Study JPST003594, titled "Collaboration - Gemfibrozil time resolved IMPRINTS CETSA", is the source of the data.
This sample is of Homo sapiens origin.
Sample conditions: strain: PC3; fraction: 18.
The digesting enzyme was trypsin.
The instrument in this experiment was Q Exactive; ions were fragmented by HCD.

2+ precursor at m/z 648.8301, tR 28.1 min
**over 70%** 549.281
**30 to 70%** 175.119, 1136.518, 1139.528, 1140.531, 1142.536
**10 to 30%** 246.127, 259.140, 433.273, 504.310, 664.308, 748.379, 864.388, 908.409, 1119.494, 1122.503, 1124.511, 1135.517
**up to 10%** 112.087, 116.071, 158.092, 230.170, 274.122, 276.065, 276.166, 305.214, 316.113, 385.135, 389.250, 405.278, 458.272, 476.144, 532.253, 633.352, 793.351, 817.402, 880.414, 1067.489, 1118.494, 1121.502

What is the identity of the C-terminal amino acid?
Arginine, i.e. R.

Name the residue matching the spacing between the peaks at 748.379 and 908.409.
With a residue mass of 160.031, cysteine (C) with carbamidomethylation matches the gap of 160.030.

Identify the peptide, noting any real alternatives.
#1 (+304.21)-QAEDC(+57.02)ITR - 99%

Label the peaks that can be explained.
112.087 -> imm R-NH3, 158.092 -> y1-NH3, 175.119 -> y1, 246.127 -> int. C(+57.02)I-CO, 259.140 -> y2-NH3, 274.122 -> int. C(+57.02)I, 276.065 -> int. DC(+57.02), 276.166 -> y2, 305.214 -> cleaved tag, 316.113 -> int. AED, 389.250 -> y3, 405.278 -> a1, 433.273 -> b1, 476.144 -> int. AEDC(+57.02), 504.310 -> b2, 532.253 -> y4-NH3, 549.281 -> y4, 633.352 -> b3, 664.308 -> y5, 748.379 -> b4, 793.351 -> y6, 864.388 -> y7, 880.414 -> a5, 908.409 -> b5

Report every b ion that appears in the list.
b1, b2, b3, b4 and b5.

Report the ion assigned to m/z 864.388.
The peak at m/z 864.388 comes from y7, that is, the last 7 residues (AEDCITR), charge 1+.

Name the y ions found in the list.
y1, y2, y3, y4, y5, y6 and y7.